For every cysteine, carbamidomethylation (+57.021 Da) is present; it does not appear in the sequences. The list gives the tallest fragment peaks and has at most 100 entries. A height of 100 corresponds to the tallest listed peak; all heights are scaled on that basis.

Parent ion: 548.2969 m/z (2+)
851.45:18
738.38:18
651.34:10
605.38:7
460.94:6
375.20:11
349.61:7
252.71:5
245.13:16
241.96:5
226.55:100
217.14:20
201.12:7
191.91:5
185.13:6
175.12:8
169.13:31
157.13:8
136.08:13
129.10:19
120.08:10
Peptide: LMISYLGGNK
Reliability: 0.90
PTMs: none | Monoisotopic mass: 1094.5794 Da | Mass error: -0.2 ppm | Explained intensity: 37% | Bonds covered: 4 of 9 | Observed mass: 1094.579 Da
Fragment ions:
129.10,y1-18
136.08,Y immonium
217.14,a2
245.13,b2
375.20,y4
651.34,y6
738.38,y7
851.45,y8

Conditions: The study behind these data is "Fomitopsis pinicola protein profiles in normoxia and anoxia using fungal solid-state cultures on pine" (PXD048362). The sample under study is from Fomitopsis pinicola. Enzyme used for proteolysis: trypsin. The instrument was Orbitrap Exploris 480.